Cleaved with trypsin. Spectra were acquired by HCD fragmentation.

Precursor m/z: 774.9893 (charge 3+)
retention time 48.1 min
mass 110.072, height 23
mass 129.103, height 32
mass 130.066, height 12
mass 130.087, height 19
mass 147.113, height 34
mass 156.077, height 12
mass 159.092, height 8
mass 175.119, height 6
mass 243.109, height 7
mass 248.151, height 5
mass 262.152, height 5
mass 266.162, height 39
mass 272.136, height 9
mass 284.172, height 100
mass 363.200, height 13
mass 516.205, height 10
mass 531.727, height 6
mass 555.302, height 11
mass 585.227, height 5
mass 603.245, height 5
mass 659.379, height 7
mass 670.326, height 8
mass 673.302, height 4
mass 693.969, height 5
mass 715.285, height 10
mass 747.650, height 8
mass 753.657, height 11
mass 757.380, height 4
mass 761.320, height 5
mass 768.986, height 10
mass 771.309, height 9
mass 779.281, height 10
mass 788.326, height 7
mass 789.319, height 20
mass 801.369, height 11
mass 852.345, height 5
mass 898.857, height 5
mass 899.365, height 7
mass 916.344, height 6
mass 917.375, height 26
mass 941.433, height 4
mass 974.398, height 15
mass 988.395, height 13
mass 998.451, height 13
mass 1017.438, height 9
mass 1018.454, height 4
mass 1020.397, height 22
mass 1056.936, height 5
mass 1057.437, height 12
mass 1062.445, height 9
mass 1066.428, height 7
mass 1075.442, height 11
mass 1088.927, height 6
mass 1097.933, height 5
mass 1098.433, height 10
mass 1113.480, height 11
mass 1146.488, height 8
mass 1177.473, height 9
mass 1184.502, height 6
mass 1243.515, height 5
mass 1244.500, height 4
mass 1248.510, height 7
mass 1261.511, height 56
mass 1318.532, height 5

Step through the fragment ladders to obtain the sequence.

The precursor, m/z 774.9893 with charge state 3+, has neutral mass 2321.946 Da.

y series, read from the C-terminus, beginning at water plus a proton (19.018):
y1 147.113: +128.095 = K
y2 284.172: +137.059 = H
y4 555.302: +271.130 = a gap that fits D + R (order open)
y5 670.326: +115.024 = D
y6 801.369: +131.043 = M
y(n) 1062.445: +261.076 = a gap that fits C(+57.02) + T, or M(+15.99) + N (order open)
y(n) 1177.473: +115.028 = D
y(n) 1248.510: +71.037 = A
Delta (MH+ - last y): 1074.44 = a gap of unknown composition

From the N-terminus, the b series, with one proton (1.007) as its origin:
b(n) 516.205: +515.198 = a gap of unknown composition
b(n) 603.245: +87.040 = S
b(n) 789.319: +186.074 = W
b(n) 917.375: +128.056 = Q
b(n) 974.398: +57.023 = G
b(n) 1075.442: +101.044 = T
b(n) 1146.488: +71.046 = A
b(n) 1261.511: +115.023 = D
b(n) 1318.532: +57.021 = G

b 1318.532 plus y 801.369 differs from the neutral mass plus two protons by 204.06 = a gap that fits G + M(+15.99) (order open)

So far the sequence reads {515.198}SWQGTADG{204.06}MD{271.130}HK, with masses in place of the unread parts.

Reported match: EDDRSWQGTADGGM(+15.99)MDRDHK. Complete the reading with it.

515.198 Da is EDDR, whose residues add up to 515.198.
204.06 Da is GM(+15.99), whose residues add up to 204.057.
271.130 Da is RD, whose residues add up to 271.128.
Whole peptide: calculated 2321.939 Da, measured 2321.946.

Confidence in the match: very likely, 90%
Could also be: EDDRSWQGTADGGMM(+15.99)DRDHK | long shot, 10%
Peak assignments (top candidate):
- 147.11: y1
- 284.17: y2
- 555.30: y4
- 670.33: y5
- 801.37: y6
- 1062.45: y9
- 531.73: y9^2
- 1177.47: y10
- 1248.51: y11
- 516.21: b4
- 603.25: b5
- 789.32: b6
- 917.38: b7
- 974.40: b8
- 1075.44: b9
- 1146.49: b10
- 1261.51: b11
- 1318.53: b12
- 1020.40: b18^2
- 1088.93: b19^2
- 129.10: y1-H2O
- 130.09: y1-NH3
- 266.16: y2-H2O
- 941.43: y8-CH4SO
- 988.40: y8-NH3
- 998.45: y9-CH4SO
- 1113.48: y10-CH4SO
- 852.35: y15-NH3^2
- 585.23: b5-H2O
- 771.31: b6-H2O
- 899.37: b7-H2O
- 1057.44: b9-H2O
- 761.32: a6
- 753.66: precursor-CH4SO^3
- 768.99: precursor-H2O^3
- 272.14: internal DR
- 110.07: imm. H
- 159.09: imm. W